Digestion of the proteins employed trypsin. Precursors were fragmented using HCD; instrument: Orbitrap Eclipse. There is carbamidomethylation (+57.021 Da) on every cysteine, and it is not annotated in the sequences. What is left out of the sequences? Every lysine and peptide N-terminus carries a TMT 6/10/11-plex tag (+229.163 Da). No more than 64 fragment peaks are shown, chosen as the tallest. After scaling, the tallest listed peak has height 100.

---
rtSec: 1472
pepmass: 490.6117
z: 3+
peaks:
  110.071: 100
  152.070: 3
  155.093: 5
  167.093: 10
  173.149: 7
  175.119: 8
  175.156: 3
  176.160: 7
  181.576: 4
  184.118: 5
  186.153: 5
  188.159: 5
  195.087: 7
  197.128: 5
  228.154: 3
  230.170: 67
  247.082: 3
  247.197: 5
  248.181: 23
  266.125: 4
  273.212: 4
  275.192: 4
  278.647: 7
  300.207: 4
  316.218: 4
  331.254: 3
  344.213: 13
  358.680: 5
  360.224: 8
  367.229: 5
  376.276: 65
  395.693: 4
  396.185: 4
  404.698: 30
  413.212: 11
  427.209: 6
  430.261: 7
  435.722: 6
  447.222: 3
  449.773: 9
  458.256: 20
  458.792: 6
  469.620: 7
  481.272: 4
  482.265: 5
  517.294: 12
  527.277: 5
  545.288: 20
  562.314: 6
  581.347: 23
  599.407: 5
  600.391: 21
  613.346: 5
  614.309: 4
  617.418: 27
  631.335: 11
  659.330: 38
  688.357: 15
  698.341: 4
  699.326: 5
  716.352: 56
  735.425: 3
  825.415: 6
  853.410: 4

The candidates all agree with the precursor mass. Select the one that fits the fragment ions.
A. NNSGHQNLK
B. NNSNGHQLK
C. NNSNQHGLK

B, peptide NNSNGHQLK.

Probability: 0.99
Assigned peaks:
m/z 376.276: y1
m/z 617.418: y3
m/z 344.213: b1
m/z 458.256: b2
m/z 545.288: b3
m/z 659.330: b4
m/z 716.352: b5
m/z 853.410: b6
m/z 427.209: b6++
m/z 599.407: y3-H2O
m/z 600.391: y3-NH3
m/z 527.277: b3-H2O
m/z 698.341: b5-H2O
m/z 699.326: b5-NH3
m/z 316.218: a1
m/z 430.261: a2
m/z 517.294: a3
m/z 631.335: a4
m/z 688.357: a5
m/z 825.415: a6
m/z 167.093: GH-CO internal
m/z 195.087: GH internal
m/z 266.125: HQ internal
m/z 110.071: imm H
m/z 230.170: tag ion